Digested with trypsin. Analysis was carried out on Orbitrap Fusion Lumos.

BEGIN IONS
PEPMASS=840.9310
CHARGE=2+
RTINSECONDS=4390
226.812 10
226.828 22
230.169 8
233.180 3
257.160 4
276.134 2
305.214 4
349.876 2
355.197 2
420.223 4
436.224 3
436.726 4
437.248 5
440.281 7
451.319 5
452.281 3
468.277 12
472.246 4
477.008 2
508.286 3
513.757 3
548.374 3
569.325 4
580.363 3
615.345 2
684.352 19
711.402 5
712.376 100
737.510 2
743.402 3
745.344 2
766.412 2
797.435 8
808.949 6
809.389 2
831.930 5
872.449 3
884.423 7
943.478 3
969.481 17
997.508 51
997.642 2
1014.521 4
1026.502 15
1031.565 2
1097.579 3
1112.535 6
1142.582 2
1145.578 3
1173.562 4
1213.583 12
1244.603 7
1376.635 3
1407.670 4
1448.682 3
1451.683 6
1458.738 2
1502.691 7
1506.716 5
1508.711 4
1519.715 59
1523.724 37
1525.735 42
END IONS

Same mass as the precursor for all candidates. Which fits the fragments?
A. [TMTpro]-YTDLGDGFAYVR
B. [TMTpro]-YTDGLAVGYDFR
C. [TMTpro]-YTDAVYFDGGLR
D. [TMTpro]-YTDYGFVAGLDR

[TMTpro]-YTDLGDGFAYVR, listed as A.

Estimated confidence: very strong
Ion assignments:
mz,ion
437.248,y(3)
508.286,y(4)
712.376,y(6)
884.423,y(8)
997.508,y(9)
1112.535,y(10)
1213.583,y(11)
468.277,b(1)
569.325,b(2)
684.352,b(3)
797.435,b(4)
969.481,b(6)
1026.502,b(7)
1173.562,b(8)
1244.603,b(9)
1407.670,b(10)
257.160,y(2)-NH3
420.223,y(3)-NH3
809.389,y(7)-H2O
440.281,a(1)
1145.578,a(8)
831.930,p-H2O^2
276.134,internal GFA
305.214,tag ion
Probable second peptide in the scan: [TMTpro]-FYQEAAQSPVGTVEMEK[TMTpro] [z=3] - y(1) 451.319, y(2) 580.363, b(2) 615.345, y(3) 711.402, b(3) 743.402, b(4) 872.449, b(5) 943.478, b(6) 1014.521, y(7) 1097.579, b(7) 1142.582